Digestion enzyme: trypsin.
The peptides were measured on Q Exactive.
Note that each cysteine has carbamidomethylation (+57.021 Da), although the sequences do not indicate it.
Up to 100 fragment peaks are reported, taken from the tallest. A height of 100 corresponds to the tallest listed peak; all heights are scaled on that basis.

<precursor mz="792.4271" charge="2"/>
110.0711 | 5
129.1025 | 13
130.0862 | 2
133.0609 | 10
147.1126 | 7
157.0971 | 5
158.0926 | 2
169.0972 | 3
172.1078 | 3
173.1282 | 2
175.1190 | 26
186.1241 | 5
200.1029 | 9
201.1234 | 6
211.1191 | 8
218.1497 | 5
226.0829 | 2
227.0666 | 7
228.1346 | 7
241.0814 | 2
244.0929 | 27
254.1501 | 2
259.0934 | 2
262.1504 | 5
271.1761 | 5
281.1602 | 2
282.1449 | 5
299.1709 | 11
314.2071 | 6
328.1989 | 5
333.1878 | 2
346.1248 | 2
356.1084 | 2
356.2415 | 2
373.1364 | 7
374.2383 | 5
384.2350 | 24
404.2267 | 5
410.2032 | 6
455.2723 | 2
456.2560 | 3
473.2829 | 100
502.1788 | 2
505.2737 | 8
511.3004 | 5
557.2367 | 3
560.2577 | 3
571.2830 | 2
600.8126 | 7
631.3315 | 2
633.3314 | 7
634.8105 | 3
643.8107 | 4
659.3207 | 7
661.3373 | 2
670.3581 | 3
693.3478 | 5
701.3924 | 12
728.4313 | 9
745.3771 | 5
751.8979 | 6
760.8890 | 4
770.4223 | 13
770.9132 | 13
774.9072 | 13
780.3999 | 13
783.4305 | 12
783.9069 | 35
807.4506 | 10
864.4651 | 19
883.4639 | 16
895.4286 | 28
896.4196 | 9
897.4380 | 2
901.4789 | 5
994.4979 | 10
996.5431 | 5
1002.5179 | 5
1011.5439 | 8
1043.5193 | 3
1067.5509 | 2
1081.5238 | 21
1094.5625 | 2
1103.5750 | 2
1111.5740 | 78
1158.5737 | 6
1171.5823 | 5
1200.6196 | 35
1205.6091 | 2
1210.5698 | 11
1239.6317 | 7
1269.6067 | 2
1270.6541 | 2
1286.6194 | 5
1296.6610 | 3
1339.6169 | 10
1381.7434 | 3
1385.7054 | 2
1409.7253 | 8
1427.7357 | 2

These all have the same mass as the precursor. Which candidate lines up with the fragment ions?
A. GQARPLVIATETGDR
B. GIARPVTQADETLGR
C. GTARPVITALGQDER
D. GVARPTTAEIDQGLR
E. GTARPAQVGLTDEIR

The answer is D. Count of matched b and y ions: 2 for A, 4 for B, 3 for C, 17 for D and 4 for E.

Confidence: firm, 99%
Marked peaks:
m/z 175.12: y1 +R
m/z 473.28: y4 +QGL
m/z 701.39: y6 +ID
m/z 901.48: y8 +AE
m/z 1002.52: y9 +T
m/z 1103.58: y10 +T
m/z 1200.62: y11 +P
m/z 600.81: y11(2+)
m/z 157.10: b2 +GV
m/z 228.13: b3 +A
m/z 384.24: b4 +R
m/z 883.46: b9
m/z 996.54: b10 +I
m/z 1111.57: b11 +D
m/z 1239.63: b12 +Q
m/z 1296.66: b13 +G
m/z 1409.73: b14 +L
m/z 158.09: y1-NH3
m/z 271.18: y2-NH3
m/z 328.20: y3-NH3
m/z 455.27: y4-H2O
m/z 456.26: y4-NH3
m/z 571.28: y5-NH3
m/z 670.36: y12-NH3(2+)
m/z 333.19: b7-H2O(2+)
m/z 129.10: a2
m/z 356.24: a4
m/z 1381.74: a14
m/z 783.43: precursor-H2O(2+)
m/z 783.91: precursor-NH3(2+)
m/z 244.09: int DQ
Probable co-eluting peptide: QAVQM(ox)FGPAQHGVAK (2+, m/z 792.90): y1 147.11, b2 200.10, y2 218.15, b3 299.17, y4 374.24, y5 511.30, y8 807.45, y9 864.47, y11 1158.57, y13 1385.71